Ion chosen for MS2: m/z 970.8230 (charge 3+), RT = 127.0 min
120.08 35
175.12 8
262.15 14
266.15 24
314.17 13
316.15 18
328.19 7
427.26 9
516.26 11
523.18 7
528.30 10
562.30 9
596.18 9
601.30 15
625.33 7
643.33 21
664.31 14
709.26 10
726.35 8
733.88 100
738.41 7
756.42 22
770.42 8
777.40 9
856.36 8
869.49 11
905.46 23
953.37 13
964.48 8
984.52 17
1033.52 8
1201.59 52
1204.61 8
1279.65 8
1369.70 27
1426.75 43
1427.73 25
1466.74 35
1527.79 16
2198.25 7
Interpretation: VDVLTDILDPDTFPPAPAQGAIC(cam)IESR
Chance of being right: 0.99
Mods: carbamidomethylation on C23
Molecular formula: C128H204N32O43S
Share of listed intensity explained: 72%
Precursor neutral mass: 2909.447 Da
Residues the ladder does not order: V1-V3, P10-F13, P15-A16, P17-A18, G20-A21, C23-E25
Interpreted peaks: 120.08 -> imm F; 175.12 -> y1; 262.15 -> y2; 266.15 -> internal PPA; 314.17 -> b3; 328.19 -> internal DVL; 427.26 -> b4; 528.30 -> b5; 562.30 -> internal PPAPAQ; 601.30 -> y11++; 625.33 -> b6-H2O; 643.33 -> b6; 664.31 -> y5; 733.88 -> y14++; 738.41 -> b7-H2O; 756.42 -> b7; 777.40 -> y6; 869.49 -> b8; 905.46 -> y8; 984.52 -> b9; 1033.52 -> y9; 1201.59 -> y11; 1279.65 -> b12-H2O; 1369.70 -> y13; 1466.74 -> y14

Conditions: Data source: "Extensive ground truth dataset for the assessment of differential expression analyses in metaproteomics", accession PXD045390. Protein digestion was performed with trypsin. Measured on Orbitrap Exploris 480 (HCD).